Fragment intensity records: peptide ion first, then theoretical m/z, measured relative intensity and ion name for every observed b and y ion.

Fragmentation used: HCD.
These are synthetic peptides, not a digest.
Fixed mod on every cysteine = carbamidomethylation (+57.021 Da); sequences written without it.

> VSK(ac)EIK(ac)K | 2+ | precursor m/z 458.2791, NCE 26
816.483/100.0 [y6] 729.451/60.0 [y5] 408.745/55.0 [y6(2+)] 559.345/40.0 [y4] 365.229/31.0 [y5(2+)] 187.108/23.0 [b2] 317.218/19.0 [y2] 430.302/17.0 [y3]
147.113/15.0 [y1] 486.256/6.0 [b4] 769.445/4.0 [b6] 357.213/3.0 [b3] 599.340/3.0 [b5]

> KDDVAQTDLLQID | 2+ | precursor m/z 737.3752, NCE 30
986.479/100.0 [b9] 247.129/99.0 [y2] 1227.622/90.0 [b11] 1099.563/72.0 [b10] 873.395/47.0 [b8] 529.262/29.0 [b5] 657.320/28.0 [b6] 458.225/23.0 [b4]
493.743/23.0 [b9(2+)] 134.045/20.0 [y1] 375.187/18.0 [y3] 550.285/17.0 [b10(2+)] 437.201/15.0 [b8(2+)] 758.368/11.0 [b7] 614.314/10.0 [b11(2+)] 244.129/9.0 [b2]
670.856/8.0 [b12(2+)] 359.156/7.0 [b3] 488.271/4.0 [y4]

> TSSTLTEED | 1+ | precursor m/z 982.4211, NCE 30
490.251/100.0 [b5] 493.178/93.9 [y4] 189.087/63.6 [b2] 263.087/60.6 [y2] 377.167/60.6 [b4] 591.298/51.5 [b6] 276.119/45.5 [b3] 720.341/45.5 [b7]

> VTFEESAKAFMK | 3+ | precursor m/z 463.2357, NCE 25
594.292/100.0 [y10(2+)] 644.816/85.0 [y11(2+)] 201.123/18.0 [b2] 520.758/13.0 [y9(2+)] 911.466/10.0 [y8] 782.423/7.0 [y7] 1040.508/7.0 [y9] 456.236/6.0 [y8(2+)]
147.113/5.0 [y1] 496.259/3.0 [y4] 695.391/3.0 [y6] 278.153/2.0 [y2] 624.354/2.0 [y5] 391.715/1.0 [y7(2+)] 425.222/1.0 [y3]

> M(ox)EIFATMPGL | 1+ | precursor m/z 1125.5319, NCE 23
840.363/100.0 [b7] 709.323/35.1 [b6] 608.275/18.1 [b5] 286.176/12.8 [y3] 390.169/10.6 [b3] 417.217/8.5 [y4] 736.370/8.5 [y7] 537.238/6.4 [b4]
589.301/6.4 [y6] 277.085/3.2 [b2] 937.416/3.2 [b8] 994.437/3.2 [b9]